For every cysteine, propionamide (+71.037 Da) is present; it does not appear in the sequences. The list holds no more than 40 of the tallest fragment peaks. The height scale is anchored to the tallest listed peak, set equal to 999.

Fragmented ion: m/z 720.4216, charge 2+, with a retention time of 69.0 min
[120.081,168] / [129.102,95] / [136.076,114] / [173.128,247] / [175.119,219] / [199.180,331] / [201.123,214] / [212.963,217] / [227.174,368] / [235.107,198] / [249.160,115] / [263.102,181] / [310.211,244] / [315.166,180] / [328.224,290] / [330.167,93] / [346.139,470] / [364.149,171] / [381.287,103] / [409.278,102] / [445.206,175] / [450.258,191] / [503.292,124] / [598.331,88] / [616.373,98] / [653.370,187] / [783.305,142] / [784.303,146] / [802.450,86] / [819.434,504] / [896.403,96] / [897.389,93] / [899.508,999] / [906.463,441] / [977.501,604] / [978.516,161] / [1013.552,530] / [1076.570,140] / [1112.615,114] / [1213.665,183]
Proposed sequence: LLTVNPWLTQVR - 0.99
PTMs: none | Elemental formula: C67H110N18O17 | Monoisotopic mass: 1438.8296 Da | Share of listed intensity explained: 50% | Neutral mass: 1438.829 Da | Order not fixed by the main ion series: T9-V11
Fragment ions: 175.119 y1, 503.292 y4, 616.373 y5, 802.450 y6, 899.508 y7, 450.258 y7++, 1013.552 y8, 1112.615 y9, 1213.665 y10, 227.174 b2, 328.224 b3, 598.331 y10-H2O++, 310.211 b3-H2O, 409.278 b4-H2O, 199.180 a2, 173.128 internal TV-CO, 201.123 internal TV, 315.166 internal TVN

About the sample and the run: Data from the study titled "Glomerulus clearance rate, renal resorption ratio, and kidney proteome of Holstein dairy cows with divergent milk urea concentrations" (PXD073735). organism=Bos taurus. Digest: trypsin. What were the spectra measured on? Q Exactive HF.